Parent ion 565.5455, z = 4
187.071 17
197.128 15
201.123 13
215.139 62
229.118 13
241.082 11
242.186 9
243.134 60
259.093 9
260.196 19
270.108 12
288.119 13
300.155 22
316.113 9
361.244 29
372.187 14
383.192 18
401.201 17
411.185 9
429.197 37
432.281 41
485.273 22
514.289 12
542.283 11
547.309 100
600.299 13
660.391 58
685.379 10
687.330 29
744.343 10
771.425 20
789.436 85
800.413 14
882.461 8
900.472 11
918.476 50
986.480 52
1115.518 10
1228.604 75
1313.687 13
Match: LEGEISDLKQDIEELDATLK
Est. probability: 0.99
Could also be: n/a
PTMs: none | Monoisotopic mass: 2258.1529 Da | Mass error: -0.0 ppm | Matched intensity: 83% | Bonds covered: 13 of 19 | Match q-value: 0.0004 | Source protein: Myosin motor domain-containing protein (NEMVEDRAFT_v1g60683, A7RUF8) | Residues: 225-244 | Taxon: Nematostella vectensis
Ion assignments:
mz,ion
260.20,y2
361.24,y3
432.28,y4
547.31,y5
660.39,y6
789.44,y7
918.48,y8
243.13,b2
300.16,b3
429.20,b4
542.28,b5
744.34,b7
1228.60,b11
242.19,y2-H2O
771.43,y7-H2O
900.47,y8-H2O
411.19,b4-H2O
215.14,a2
401.20,a4
514.29,a5
187.07,int EG
201.12,int IS
229.12,int DL
241.08,int EE-H2O
259.09,int EE
270.11,int DAT-H2O
288.12,int DAT
316.11,int EGE
372.19,int KQD
485.27,int DLKQ

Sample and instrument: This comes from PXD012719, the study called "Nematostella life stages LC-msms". Organism(s): Nematostella vectensis. Enzyme: trypsin. What were the spectra measured on? Q Exactive. Multiply charged fragments may be listed at their singly charged m/z, since the data were charge-deconvoluted.